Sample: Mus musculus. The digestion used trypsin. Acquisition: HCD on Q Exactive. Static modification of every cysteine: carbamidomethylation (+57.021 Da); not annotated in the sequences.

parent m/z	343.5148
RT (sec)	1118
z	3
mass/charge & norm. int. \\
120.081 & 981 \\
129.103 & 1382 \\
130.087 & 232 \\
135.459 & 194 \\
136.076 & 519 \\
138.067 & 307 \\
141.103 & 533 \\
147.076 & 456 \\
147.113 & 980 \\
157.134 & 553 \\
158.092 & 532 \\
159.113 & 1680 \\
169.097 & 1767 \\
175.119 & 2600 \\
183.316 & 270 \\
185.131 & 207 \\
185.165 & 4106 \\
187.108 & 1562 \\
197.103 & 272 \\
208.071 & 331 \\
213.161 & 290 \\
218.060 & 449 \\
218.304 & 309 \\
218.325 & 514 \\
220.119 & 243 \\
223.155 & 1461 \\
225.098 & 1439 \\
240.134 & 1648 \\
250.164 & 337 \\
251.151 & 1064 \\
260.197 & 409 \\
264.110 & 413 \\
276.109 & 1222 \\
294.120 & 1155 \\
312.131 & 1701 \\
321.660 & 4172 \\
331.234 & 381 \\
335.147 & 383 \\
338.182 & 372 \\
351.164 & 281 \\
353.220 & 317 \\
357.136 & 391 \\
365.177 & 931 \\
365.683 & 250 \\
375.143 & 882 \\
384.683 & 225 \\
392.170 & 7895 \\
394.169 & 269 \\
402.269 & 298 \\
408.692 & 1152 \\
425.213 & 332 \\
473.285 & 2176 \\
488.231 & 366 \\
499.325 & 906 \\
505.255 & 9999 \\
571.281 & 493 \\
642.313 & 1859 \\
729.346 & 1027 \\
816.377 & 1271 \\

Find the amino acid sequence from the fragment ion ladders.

With m/z 343.5148 and charge 3+, the precursor has a neutral mass of 1027.523 Da.

y-ion ladder, read starting at the C-terminus, from H2O plus a proton (19.018):
y1 175.119: +156.101 = R
y2 335.147: +160.028 = C(+57.02)
y3 392.170: +57.023 = G
y4 505.255: +113.085 = L/I
y5 642.313: +137.058 = H
y6 729.346: +87.033 = S
y7 816.377: +87.031 = S
Last y ion to MH+: 212.15 = possibly L/I + V (order not shown)

What the steps support is {212.15}SSHLGCR; they leave the rest open. Mass does not tell L from I, so L stands for either.

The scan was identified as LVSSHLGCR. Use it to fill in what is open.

212.15: LV, 212.152 by calculation
Whole peptide: calculated 1027.523 Da, measured 1027.523.

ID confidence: 99%
Fragment ions: 505.255 y4; 392.170 y3; 321.660 y5++; 185.165 a2; 175.119 y1; 642.313 y5; 169.097 int(VS-H2O); 312.131 int(SSH); 159.113 int(VS-CO); 187.108 int(VS); 223.155 int(HL-CO); 225.098 int(SH); 816.377 y7; 294.120 int(SSH-H2O); 408.692 y7++; 251.151 int(HL); 729.346 y6; 365.177 y6++; 375.143 y3-NH3; 158.092 y1-NH3; 218.060 int(GC); 335.147 y2; 338.182 int(SHL); 488.231 y4-NH3; 425.213 int(SSHL); 213.161 b2; 197.103 int(SH-CO)